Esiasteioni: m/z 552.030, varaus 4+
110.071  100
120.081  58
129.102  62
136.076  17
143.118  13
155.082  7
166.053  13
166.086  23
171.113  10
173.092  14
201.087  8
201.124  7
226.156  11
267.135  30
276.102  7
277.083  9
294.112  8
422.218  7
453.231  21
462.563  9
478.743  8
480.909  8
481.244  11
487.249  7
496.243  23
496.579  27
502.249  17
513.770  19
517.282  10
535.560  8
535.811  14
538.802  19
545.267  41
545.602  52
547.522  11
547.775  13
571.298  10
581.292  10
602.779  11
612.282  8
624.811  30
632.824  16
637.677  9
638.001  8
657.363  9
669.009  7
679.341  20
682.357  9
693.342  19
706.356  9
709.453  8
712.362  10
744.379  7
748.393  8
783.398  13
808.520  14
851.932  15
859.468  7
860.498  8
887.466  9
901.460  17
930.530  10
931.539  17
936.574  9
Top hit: AEEEKRLRHDVMAHVHTF
Posterior probability: 90%
Mods: none
Molecular formula: C95H149N31O28S
Intensity explained: 34%
Backbone bonds with an ion: 8 of 17
Species: Homo sapiens
Residues whose order the peaks leave open: A1-E2, E3-D10, M12-A13
Annotated peaks: y1 at 166.09, y2 at 267.14, y16+++ at 669.01, b2 at 201.09, b10++ at 632.82, b10+++ at 422.22, b11++ at 682.36, b13++ at 783.40, b14++ at 851.93, b15++ at 901.46, y6-H2O at 693.34, a2 at 173.09, precursor-H2O++++ at 547.52, precursor-NH3++++ at 547.78, Imm-H at 110.07, Imm-F at 120.08

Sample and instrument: Organisms in this study: Escherichia coli and Homo sapiens. The sample: strain: A549; material: cells. The samples were not digested with a protease. Which instrument and fragmentation? Orbitrap Exploris 480 and HCD.